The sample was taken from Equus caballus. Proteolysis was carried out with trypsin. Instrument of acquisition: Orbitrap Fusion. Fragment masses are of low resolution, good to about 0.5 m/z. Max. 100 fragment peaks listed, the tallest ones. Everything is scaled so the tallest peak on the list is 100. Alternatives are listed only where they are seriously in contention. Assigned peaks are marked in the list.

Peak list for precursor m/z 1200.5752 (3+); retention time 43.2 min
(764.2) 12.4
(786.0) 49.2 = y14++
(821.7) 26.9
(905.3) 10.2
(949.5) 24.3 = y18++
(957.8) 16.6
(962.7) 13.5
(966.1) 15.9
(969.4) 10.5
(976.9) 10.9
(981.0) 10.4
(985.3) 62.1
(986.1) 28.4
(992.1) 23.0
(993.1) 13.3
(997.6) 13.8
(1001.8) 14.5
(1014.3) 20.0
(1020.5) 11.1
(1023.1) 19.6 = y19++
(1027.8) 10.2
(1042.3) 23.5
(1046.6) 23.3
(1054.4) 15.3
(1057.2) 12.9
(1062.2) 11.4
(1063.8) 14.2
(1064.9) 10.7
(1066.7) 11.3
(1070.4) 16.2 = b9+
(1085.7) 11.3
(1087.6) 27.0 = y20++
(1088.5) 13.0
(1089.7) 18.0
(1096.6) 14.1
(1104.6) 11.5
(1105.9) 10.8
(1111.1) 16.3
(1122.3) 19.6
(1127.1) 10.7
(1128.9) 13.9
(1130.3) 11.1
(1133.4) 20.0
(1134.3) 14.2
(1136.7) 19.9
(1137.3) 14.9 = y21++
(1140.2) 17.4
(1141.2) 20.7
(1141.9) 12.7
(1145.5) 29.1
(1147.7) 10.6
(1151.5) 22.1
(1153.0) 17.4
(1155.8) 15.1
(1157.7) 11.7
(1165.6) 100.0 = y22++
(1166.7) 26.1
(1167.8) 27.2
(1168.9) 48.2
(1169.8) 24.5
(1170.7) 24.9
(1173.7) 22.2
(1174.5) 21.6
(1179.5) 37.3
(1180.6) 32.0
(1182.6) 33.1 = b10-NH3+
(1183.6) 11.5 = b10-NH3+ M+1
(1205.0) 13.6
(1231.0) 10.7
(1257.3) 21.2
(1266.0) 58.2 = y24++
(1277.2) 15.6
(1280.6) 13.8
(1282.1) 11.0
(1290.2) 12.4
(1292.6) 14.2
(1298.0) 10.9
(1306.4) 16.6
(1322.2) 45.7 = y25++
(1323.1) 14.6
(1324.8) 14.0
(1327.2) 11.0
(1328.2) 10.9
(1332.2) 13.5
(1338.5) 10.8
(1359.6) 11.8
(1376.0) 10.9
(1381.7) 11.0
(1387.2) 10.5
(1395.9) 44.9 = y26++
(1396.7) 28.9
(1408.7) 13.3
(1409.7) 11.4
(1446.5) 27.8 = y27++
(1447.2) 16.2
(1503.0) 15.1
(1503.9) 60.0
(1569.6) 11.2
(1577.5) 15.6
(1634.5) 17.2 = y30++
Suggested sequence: FGQDFNTFLEAGVEM[+15.9949]AGQAPSQEDRAQVVSNLK, 90%
Formula: C155H239N43O54S | Precursor mass error: +1.1 ppm | Bonds covered: 11 of 32 | Protein match: Talin 1 (TLN1, A0A9L0T6A2)